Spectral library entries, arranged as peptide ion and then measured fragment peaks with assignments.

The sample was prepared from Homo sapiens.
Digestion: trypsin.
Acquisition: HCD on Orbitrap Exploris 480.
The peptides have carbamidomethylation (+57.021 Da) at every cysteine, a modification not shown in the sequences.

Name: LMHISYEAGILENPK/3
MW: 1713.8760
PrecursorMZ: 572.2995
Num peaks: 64
110.071 39 imm. H
120.080 43
129.066 8 AG internal
129.102 16 y1-H2O
130.086 8 y1-NH3
133.061 18
136.075 59 imm. Y
143.117 26 GI-CO internal
144.081 11
147.113 24 y1
157.134 23
159.092 8
169.133 7
171.112 10 GI internal
173.128 17 IS-CO internal
175.119 9
185.080 7
185.128 26
187.108 7
197.128 12
201.088 15 EA internal
201.123 11 IS internal
203.140 10
213.068 12
213.159 10
215.140 15 LE-CO internal
223.105 10
226.153 8 y2-H2O
241.062 22
242.149 9 AGI internal
243.135 10 LE internal
244.165 66 y2
269.104 9 MH internal
283.141 11
314.172 14
341.181 7 y3-NH3
357.175 10 LEN internal
358.210 30 y3
370.106 59
382.191 47 b3
441.143 16
469.234 11 y4-H2O
487.249 38 y4
495.276 17 b4
500.229 8
503.253 9
564.301 8 b5-H2O
582.305 17 b5
600.334 100 y5
600.446 9
602.349 8
705.320 16
713.414 17 y6
717.375 14
727.358 11 b6-H2O
746.370 7
770.437 37 y7
818.397 7
830.468 9
841.481 21 y8
874.413 17 b7
959.509 18
960.468 7
1002.468 23 b9
Certainty: near certain, 99%

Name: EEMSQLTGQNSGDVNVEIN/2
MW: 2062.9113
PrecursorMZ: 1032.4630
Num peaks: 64
120.081 13
133.061 100 y1
186.125 24 VN-CO internal
197.129 16 LT-H2O internal
214.120 33 VN internal
215.139 39 LT internal
216.099 9 SQ internal
229.118 32 y2-NH3
243.135 27 EI internal
246.144 57 y2
259.092 32 b2
309.082 16
343.161 22 NVE internal
357.178 13 y3-H2O
372.122 10 b3-H2O
390.132 21 b3
455.197 23
459.160 13 b4-H2O
473.200 13
476.190 10
485.230 8
543.256 10
550.296 11
558.270 8
559.279 16
560.274 16
561.276 22
572.265 15
587.211 32 b5-H2O
601.266 9
605.224 17 b5
641.256 9
647.311 9
660.266 12
686.315 15
700.301 31 b6-H2O
701.292 13
717.325 9
718.315 41 b6
733.339 8
752.305 9
755.306 16
756.333 10
772.328 10
773.336 11
774.339 21
778.827 10
801.351 24 b7-H2O
802.343 9
819.356 24 b7
854.359 8
873.369 11
887.429 9
888.417 17
972.435 10
986.446 14
996.449 15
1000.446 8
1014.451 24
1051.451 9
1118.460 8
1196.553 10
1377.559 24 b13
1476.636 12 b14
Certainty: near certain, 99%